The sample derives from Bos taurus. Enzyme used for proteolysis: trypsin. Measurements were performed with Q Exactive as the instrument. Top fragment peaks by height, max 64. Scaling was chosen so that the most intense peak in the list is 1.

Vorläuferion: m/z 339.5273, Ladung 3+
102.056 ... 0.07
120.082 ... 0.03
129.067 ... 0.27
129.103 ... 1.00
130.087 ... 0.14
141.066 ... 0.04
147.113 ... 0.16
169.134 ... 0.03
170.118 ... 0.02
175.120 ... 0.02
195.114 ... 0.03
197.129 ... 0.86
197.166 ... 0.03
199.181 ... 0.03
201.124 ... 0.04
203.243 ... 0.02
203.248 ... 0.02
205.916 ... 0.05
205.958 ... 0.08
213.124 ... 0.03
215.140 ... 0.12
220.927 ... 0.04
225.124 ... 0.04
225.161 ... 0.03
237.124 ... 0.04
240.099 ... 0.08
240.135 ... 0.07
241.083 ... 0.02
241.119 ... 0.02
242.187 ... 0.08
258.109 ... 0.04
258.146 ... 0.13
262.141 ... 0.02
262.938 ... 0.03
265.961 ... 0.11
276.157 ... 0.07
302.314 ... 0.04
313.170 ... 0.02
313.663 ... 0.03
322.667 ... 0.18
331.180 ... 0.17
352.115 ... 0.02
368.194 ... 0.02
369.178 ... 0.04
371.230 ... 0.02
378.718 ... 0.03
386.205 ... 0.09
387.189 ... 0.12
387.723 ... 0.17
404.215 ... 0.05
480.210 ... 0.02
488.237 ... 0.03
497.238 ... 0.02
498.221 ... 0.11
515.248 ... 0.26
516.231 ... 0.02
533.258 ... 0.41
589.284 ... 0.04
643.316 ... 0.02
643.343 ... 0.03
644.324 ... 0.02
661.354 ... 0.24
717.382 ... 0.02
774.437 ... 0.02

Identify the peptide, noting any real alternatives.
{"EILKEQEK": "firm"}

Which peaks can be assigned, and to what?
129.103	y1-H2O
533.258	y4
515.248	y4-H2O
661.354	y5
322.667	y5-NH3++
387.723	y6++
331.180	y5++
147.113	y1
130.087	y1-NH3
258.146	y2-H2O
215.140	a2
387.189	y3-NH3
386.205	y3-H2O
242.187	internal-LK
240.099	internal-EQ-H2O
102.056	a1
276.157	y2
404.215	y3
225.124	b2-H2O
258.109	internal-EQ
643.343	y5-H2O
378.718	y6-H2O++
644.324	y5-NH3
516.231	y4-NH3
774.437	y6
371.230	internal-LKE

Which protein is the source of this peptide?
Parkinson disease protein 7 homolog (PARK7, Q5E946), residues 90 to 97; the same sequence is also encoded elsewhere (other genes: 1).

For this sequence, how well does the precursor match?
From the calculated m/z, 339.5256, an error of +5.0 ppm follows.